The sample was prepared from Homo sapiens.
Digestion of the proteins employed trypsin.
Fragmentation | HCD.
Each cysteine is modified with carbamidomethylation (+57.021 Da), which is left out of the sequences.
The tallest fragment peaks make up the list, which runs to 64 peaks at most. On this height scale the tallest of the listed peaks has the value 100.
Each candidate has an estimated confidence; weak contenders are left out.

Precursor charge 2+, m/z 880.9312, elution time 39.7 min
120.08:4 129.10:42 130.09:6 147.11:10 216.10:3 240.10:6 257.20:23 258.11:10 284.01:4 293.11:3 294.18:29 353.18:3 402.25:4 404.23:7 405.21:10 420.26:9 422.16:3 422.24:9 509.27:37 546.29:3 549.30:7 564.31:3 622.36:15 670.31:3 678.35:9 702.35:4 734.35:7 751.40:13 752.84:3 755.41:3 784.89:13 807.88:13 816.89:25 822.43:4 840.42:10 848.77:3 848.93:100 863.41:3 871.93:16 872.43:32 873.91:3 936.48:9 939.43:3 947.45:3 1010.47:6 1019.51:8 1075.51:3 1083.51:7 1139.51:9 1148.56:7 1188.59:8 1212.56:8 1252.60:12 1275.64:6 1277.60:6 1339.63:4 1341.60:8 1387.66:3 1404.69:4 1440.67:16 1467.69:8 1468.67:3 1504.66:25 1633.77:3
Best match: KKYEEM(ox)NAEISQFK
Confidence in the match: 99%
Calculated mass: 1759.8451 Da; Intensity explained: 88%; Bond coverage: 13 of 13; Protein: Guanylate-binding protein 6 (GBP6, Q6ZN66); Protein positions: 566-579; Organism: Homo sapiens; Observed mass: 1759.848 Da
Annotation: 147.11 (y1), 294.18 (y2), 422.24 (y3), 509.27 (y4), 622.36 (y5), 751.40 (y6), 822.43 (y7), 936.48 (y8), 1083.51 (y9), 1212.56 (y10), 1341.60 (y11), 1504.66 (y12), 752.84 (y12++), 816.89 (y13++), 257.20 (b2), 420.26 (b3), 549.30 (b4), 678.35 (b5), 939.43 (b7), 1010.47 (b8), 1139.51 (b9), 1252.60 (b10), 1339.63 (b11), 670.31 (b11++), 1467.69 (b12), 734.35 (b12++), 807.88 (b13++), 129.10 (y1-H2O), 130.09 (y1-NH3), 404.23 (y3-H2O), 405.21 (y3-NH3), 1019.51 (y9-CH4SO), 1148.56 (y10-CH4SO), 1277.60 (y11-CH4SO), 1440.67 (y12-CH4SO), 784.89 (y13-CH4SO++), 402.25 (b3-H2O), 1075.51 (b9-CH4SO), 1188.59 (b10-CH4SO), 848.93 (parent-CH4SO++), 871.93 (parent-H2O++), 872.43 (parent-NH3++), 216.10 (int. SQ), 293.11 (int. YE), 422.16 (int. YEE), 120.08 (immonium F)